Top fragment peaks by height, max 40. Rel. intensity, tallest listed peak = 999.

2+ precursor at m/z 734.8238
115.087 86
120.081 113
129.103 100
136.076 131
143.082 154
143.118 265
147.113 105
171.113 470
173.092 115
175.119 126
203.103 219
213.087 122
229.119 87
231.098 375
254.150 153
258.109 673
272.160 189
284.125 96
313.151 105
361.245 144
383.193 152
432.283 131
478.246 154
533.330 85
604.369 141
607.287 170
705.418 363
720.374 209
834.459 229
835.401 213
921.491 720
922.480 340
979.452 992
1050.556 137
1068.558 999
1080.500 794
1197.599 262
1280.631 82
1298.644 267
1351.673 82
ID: AADMTGSDIEAMTR - 0.99
Modifications: none | Molecular formula: C57H97N17O24S2 | Mass error: -0.2 ppm | Share of listed intensity explained: 35% | Source protein: Large ribosomal subunit protein uL11 (rplK, A0A176XAY2) | Measured neutral mass: 1467.633 Da | Order not fixed by the main ion series: G6-S7, A11-T13
Annotation: y9+ = 979.452, y10+ = 1080.500, b3+ = 258.109, y7+ = 835.401, y6+ = 720.374, y5+ = 607.287, b2+ = 143.082, y4+ = 478.246, y1+ = 175.119, a2+ = 115.087

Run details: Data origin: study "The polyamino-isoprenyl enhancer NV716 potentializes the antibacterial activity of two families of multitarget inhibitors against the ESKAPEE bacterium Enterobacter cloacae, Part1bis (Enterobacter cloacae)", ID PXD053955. The sample originates from Enterobacter cloacae. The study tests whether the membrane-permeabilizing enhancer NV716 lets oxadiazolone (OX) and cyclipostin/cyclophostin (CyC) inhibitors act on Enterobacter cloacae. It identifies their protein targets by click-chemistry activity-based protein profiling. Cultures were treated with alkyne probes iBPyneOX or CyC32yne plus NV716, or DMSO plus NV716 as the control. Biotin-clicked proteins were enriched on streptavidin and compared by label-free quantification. Sample conditions: strain: ATCC 23355; material: cell lysate; extract: streptavidin enrichment of click-labelled proteins. The protein sample was treated with trypsin for digestion. The instrument in this experiment was Q Exactive Plus. The software merged each recognised isotope cluster into one peak at charge 1.